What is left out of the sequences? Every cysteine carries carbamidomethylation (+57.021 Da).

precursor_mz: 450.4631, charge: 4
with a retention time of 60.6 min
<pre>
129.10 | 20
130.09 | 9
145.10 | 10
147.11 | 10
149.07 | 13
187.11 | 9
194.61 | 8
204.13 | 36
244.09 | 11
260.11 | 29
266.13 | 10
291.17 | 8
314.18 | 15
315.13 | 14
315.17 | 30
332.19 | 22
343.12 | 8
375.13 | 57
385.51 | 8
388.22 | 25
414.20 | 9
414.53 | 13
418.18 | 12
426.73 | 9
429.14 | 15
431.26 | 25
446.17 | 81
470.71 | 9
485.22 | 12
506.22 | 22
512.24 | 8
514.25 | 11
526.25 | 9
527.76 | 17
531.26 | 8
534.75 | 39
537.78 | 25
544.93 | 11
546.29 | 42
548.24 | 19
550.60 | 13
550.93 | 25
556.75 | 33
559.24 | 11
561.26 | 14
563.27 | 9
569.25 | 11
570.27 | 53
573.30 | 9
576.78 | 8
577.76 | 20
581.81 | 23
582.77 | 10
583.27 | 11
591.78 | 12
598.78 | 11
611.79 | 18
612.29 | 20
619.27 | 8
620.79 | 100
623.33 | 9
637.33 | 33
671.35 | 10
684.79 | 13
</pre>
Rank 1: MQDAITAVINSADVQGK, carrying a calcium ion in place of two protons (+37.947 Da) at an undetermined site (0.90)
Species: Synechocystis sp.
Ions assigned: 129.10 y1-H2O; 130.09 y1-NH3; 147.11 y1; 187.11 y2-NH3; 204.13 y2; 244.09 internal QD; 260.11 b2; 314.18 y3-H2O; 315.13 internal QDA; 315.17 y3-NH3; 332.19 y3; 375.13 b3; 418.18 a4; 429.14 b4-NH3; 431.26 y4; 446.17 b4; 485.22 y9^2; 534.75 y10^2; 561.26 y11-H2O^2; 570.27 y11^2; 611.79 y12-H2O^2; 612.29 y12-NH3^2; 620.79 y12^2

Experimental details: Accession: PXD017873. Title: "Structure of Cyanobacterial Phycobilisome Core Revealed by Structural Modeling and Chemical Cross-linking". This sample is of Synechocystis sp. PCC 6803 substr. GT-S origin. Sample details: treatment: BS3 chemical cross-linking. Protease for the digest: trypsin. Mass spectrometer: Q Exactive HF.